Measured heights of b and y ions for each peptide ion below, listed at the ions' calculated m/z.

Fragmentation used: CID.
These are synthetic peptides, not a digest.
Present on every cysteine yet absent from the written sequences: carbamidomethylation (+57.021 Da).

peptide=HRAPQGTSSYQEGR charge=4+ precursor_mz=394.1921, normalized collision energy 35
147.587 1 b2++
175.119 11 y1
181.095 12 y3++
183.106 1 b3++
197.443 2 b5+++
216.451 1 b6+++
231.632 4 b4++
232.140 123 y2
245.124 157 y4++
250.133 2 b7+++
294.167 3 b2
295.662 4 b5++
308.155 36 b9+++
324.172 3 b6++
326.656 64 y5++
361.183 438 y3
362.509 219 b10+++
365.204 12 b3
374.696 29 b7++
418.212 61 b8++
448.209 115 b12+++
461.728 999 b9++
462.257 999 b4
464.212 14 y8++
467.216 10 b13+++
489.242 596 y4
492.723 4 y9++
543.260 514 b10++
590.316 1 b5
607.289 55 b11++
640.797 1 y12++
652.305 10 y5
748.385 1 b7
922.449 1 b9

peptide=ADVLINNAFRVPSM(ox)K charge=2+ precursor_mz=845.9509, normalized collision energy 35
286.140 72 b3
294.148 22 y2
381.180 32 y3
399.224 83 b4
478.233 329 y4
512.308 48 b5
533.279 5 y9++
557.804 40 b10++
577.301 101 y5
590.301 37 y10++
607.338 11 b11++
626.351 21 b6
646.843 100 y11++
655.864 6 b12++
699.380 19 b13++
703.385 114 y12++
733.403 187 y6
740.394 21 b7
752.919 490 y13++
772.898 37 b14++
810.432 29 y14++
811.431 65 b8
880.471 178 y7
951.508 108 y8
958.499 32 b9
1065.551 134 y9
1114.600 289 b10
1179.594 367 y10
1213.669 999 b11
1292.678 123 y11
1310.722 16 b12
1397.754 48 b13
1405.762 20 y12
1504.830 1 y13
1544.789 32 b14

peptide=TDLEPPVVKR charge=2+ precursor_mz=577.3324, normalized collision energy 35
175.119 14 y1
217.082 39 b2
299.705 26 y5++
303.214 80 y2
330.166 106 b3
348.232 339 y6++
402.282 29 y3
459.209 162 b4
469.295 403 y8++
490.277 3 b9++
501.351 14 y4
526.809 37 y9++
556.261 12 b5
598.404 63 y5
653.314 3 b6
695.456 999 y6
752.383 10 b7
824.499 104 y7
851.451 31 b8
937.583 166 y8
979.546 5 b9
1052.610 1 y9